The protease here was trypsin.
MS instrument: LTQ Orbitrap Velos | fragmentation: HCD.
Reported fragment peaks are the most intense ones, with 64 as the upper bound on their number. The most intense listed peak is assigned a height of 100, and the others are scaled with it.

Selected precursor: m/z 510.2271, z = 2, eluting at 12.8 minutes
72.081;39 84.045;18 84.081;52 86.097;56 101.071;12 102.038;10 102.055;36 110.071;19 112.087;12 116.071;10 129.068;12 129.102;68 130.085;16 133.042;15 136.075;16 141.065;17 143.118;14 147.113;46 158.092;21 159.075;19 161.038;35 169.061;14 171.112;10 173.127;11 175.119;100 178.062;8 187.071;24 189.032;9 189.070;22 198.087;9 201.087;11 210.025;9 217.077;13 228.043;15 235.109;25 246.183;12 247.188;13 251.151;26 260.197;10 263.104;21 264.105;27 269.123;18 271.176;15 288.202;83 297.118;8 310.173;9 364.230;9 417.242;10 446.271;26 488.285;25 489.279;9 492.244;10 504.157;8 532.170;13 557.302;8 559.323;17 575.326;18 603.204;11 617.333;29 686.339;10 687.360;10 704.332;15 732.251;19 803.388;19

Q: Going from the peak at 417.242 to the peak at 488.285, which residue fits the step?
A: The gap equals 71.043 and corresponds to alanine (A), which has a residue mass of 71.037.

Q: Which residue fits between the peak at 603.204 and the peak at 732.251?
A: A difference of 129.047 is observed; it matches glutamate (E), residue mass 129.043.

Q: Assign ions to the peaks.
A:
175.119 → y1
288.202 → y2
417.242 → y3
488.285 → y4
617.333 → y5
803.388 → y7
532.170 → b5
603.204 → b6
732.251 → b7
158.092 → y1-17
271.176 → y2-17
189.070 → a2
84.045 → immonium E-18
86.097 → immonium L/I
102.055 → immonium E
112.087 → immonium R-17

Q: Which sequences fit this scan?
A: M[Oxidation]S[Dehydrated]GEEAEIR
Certainty: 0.85

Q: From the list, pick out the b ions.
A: b5, b6 and b7.

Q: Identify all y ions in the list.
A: y1, y2, y3, y4, y5 and y7.

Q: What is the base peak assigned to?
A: The identity of the m/z 175.119 peak is y1: the last residue (R), charge 1+.